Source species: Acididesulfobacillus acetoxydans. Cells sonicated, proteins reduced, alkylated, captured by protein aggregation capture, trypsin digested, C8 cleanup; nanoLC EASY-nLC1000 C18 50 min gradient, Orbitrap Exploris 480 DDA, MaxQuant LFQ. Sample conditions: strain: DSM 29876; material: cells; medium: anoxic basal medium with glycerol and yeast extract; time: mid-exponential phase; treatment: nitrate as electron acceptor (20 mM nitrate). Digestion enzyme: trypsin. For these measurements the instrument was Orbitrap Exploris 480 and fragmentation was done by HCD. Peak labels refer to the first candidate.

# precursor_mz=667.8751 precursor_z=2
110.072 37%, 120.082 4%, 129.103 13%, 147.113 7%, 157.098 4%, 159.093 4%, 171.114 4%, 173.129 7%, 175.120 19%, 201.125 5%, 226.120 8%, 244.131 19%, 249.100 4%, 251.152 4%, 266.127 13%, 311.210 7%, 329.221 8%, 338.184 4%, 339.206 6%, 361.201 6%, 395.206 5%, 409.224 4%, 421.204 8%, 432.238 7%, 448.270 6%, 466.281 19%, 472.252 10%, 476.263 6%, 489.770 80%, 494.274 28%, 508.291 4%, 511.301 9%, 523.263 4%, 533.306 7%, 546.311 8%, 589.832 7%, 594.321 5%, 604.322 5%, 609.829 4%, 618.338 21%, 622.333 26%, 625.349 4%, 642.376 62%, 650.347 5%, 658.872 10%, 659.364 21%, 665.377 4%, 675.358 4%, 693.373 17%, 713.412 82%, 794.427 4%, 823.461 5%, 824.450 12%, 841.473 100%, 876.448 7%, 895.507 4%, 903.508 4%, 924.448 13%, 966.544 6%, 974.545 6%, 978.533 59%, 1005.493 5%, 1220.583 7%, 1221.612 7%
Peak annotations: y1 +R = 175.120; y2 +W = 361.201; y3 +A = 432.238; y5 +PL = 642.376; y6 +A = 713.412; y7 +Q = 841.473; y8 +H = 978.533; y8++ = 489.770; y9++ +I = 546.311; y10++ +S = 589.832; y11++ +G = 618.338; b2 +VG = 157.098; b3 +S = 244.131; b5 +IH = 494.274; b6 +Q = 622.333; b7 +A = 693.373; b9 +PL = 903.508; b10 +A = 974.545; y5-NH3 = 625.349; y7-NH3 = 824.450; y11-NH3++ = 609.829; b3-H2O = 226.120; b4-H2O = 339.206; b5-H2O = 476.263; b6-H2O = 604.322; b7-H2O = 675.358; b7-H2O++ = 338.184; a2 = 129.103; a5 = 466.281; a7 = 665.377; p-H2O++ = 658.872; p-NH3++ = 659.364; int SI-CO = 173.129; int SI = 201.125; int IH = 251.152; int HQ = 266.127; int GSIH = 395.206; imm(H) = 110.072; imm(W) = 159.093
ID: VGSIHQAPLAWR
Certainty: firm, 99%
Mods: none
Elemental formula: C61H95N19O15
Mass error: +7.6 ppm
Intensity explained: 83%
Backbone bonds with an ion: 10 of 11
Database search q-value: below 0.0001
From protein: Glutamate synthase large subunit domain 1 stand-alone protein (DEACI_1340, A0A8S0XVY5)
Taxon: Acididesulfobacillus acetoxydans
Observed mass: 1333.736 Da
Order not fixed by the main ion series: P8-L9
Likely interfering peptide: VATHVTEADIAEQHIGIAK, charge 3, m/z 668.36; its peaks: y1 = 147.113; b2 = 171.114; b4 = 409.224; b5 = 508.291; y8 = 895.507; b9 = 924.448; y9 = 966.544